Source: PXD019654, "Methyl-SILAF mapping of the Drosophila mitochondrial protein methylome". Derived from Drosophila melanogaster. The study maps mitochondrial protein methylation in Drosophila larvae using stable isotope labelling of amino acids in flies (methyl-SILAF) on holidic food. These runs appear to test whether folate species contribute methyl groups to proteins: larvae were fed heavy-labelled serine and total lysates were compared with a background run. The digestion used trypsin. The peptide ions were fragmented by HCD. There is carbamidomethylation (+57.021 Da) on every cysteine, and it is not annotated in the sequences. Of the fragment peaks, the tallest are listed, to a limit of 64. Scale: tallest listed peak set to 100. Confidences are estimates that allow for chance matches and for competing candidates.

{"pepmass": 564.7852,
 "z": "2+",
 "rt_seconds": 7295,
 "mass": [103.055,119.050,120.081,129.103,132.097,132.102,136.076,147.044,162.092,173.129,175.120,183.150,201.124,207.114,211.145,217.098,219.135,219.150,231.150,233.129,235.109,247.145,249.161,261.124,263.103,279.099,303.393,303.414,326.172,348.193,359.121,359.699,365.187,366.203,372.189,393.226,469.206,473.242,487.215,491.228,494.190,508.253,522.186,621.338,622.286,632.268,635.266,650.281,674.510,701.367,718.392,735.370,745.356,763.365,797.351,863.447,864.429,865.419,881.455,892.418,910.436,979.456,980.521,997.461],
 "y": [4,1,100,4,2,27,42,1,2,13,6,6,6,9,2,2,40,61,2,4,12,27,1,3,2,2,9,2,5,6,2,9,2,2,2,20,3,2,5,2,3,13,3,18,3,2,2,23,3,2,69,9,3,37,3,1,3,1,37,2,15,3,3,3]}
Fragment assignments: 132.102 is y_1 +L; 219.135 is y_2 +S; 366.203 is y_3 +F; 372.189 is b_4; 487.215 is b_5 +D; 650.281 is b_6 +Y; 763.365 is b_7 +I; 910.436 is b_8 +F; 997.461 is b_9 +S; 201.124 is y_2-H2O; 348.193 is y_3-H2O; 469.206 is b_5-H2O; 235.109 is b_5-H2O 2+; 632.268 is b_6-H2O; 745.356 is b_7-H2O; 892.418 is b_8-H2O; 979.456 is b_9-H2O; 622.286 is a_6; 735.370 is a_7; 279.099 is int DY; 359.121 is int GGED; 120.081 is immonium F; 136.076 is immonium Y
Hits:
1. KGGEDYIFSL | very strong, 99%
PTMs: none
Chemical formula: C52H77N11O17
Share of listed intensity explained: 49%
Bond coverage: 6 of 9
Taxon: Drosophila melanogaster